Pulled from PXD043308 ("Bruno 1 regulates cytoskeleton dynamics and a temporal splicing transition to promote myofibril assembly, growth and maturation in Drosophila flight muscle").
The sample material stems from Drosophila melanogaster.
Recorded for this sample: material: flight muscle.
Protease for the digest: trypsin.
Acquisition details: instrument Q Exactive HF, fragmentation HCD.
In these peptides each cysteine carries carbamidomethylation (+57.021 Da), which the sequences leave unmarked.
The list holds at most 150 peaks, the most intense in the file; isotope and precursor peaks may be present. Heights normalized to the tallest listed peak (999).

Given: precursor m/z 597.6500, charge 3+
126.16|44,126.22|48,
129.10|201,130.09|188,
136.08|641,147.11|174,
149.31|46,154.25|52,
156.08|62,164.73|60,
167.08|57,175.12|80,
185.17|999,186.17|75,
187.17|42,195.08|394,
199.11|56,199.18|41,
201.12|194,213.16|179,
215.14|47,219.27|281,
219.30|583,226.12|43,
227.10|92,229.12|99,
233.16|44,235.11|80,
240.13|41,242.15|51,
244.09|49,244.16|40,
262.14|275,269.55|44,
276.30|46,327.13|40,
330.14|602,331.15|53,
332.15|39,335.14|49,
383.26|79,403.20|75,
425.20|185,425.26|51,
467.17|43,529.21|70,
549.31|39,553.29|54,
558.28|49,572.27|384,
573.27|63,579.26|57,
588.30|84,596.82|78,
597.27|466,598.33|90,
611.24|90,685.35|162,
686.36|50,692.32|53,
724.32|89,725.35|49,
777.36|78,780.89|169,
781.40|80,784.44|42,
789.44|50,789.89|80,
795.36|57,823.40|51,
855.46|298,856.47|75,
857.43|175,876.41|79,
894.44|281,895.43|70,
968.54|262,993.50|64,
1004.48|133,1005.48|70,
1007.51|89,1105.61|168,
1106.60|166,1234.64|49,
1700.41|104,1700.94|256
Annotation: 147.11 = y1 +K | 262.14 = y2 +D | 425.20 = y3 +Y | 572.27 = y4 +F | 685.35 = y5 +I | 855.46 = y7 +AV | 968.54 = y8 +L | 1105.61 = y9 +H | 1234.64 = y10 +E | 789.89 = y13++ +ENT | 213.16 = b2 +LV | 823.40 = b7 | 1007.51 = b9 +LA | 129.10 = y1-H2O | 130.09 = y1-NH3 | 780.89 = y13-H2O++ | 403.20 = b7-H2O++ | 185.17 = a2 | 201.12 = int. VE-CO | 229.12 = int. VE | 244.09 = int. EN | 136.08 = imm. Y | 186.17 = a2 isotope | 573.27 = y4 isotope | 686.36 = y5 isotope | 856.47 = y7 isotope
Suggested sequence: LVENTEHLAVIFYDK, very strong
Mods: none | Formula: C83H127N19O25 | Theoretical neutral mass: 1789.9251 Da | Error: +1.7 ppm | Share of listed intensity explained: 45% | Protein match: Hulk, isoform F (hlk, E1JGY6) | Location: 604-618 | Protein's organism: Drosophila melanogaster | Order not fixed by the main ion series: L1-V2, E3-T5